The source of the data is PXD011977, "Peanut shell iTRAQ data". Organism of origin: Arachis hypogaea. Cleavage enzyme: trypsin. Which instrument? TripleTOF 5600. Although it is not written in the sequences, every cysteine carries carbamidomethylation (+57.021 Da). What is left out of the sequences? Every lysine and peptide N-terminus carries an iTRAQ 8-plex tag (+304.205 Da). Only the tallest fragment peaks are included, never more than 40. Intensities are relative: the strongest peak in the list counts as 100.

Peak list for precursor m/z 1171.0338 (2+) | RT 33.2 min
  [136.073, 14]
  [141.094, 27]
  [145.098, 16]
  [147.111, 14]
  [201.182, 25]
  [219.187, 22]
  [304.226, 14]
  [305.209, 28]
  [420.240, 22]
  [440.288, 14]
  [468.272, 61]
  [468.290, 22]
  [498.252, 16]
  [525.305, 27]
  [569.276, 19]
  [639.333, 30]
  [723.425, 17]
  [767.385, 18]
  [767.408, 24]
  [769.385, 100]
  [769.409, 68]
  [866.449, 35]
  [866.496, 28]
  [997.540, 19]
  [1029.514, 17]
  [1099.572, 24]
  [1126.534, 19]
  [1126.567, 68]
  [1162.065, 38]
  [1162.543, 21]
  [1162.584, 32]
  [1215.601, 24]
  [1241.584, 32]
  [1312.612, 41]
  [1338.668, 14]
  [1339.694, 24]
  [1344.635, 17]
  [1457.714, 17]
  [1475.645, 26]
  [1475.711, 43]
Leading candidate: YGNQVYADELDSLYGSSR
Est. probability: 99%
Other contenders: none
Modified residues: only the fixed ones
Formula: C95[13C]7H153N26[15N]O36
Theoretical neutral mass: 2340.1177 Da
Explained intensity: 48%
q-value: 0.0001
Protein match: Glutamyl-tRNA(Gln) amidotransferase subunit A, chloroplastic/mitochondrial (GATA, A0A445EUX0)
Position in protein: 382-399
Taxon: Arachis hypogaea
Residues whose order the peaks leave open: S12-L13, Y14-R18
Marked peaks:
136.073  Imm-Y
440.288  a1
468.272  b1
525.305  b2
569.276  y5
639.333  b3
767.408  b4
769.385  y7
1029.514  b6
1126.534  y10
1162.065  p-H2O 2+
1162.543  p-NH3 2+
1215.601  b8
1241.584  y11
1312.612  y12
1344.635  b9
1457.714  b10
1475.645  y13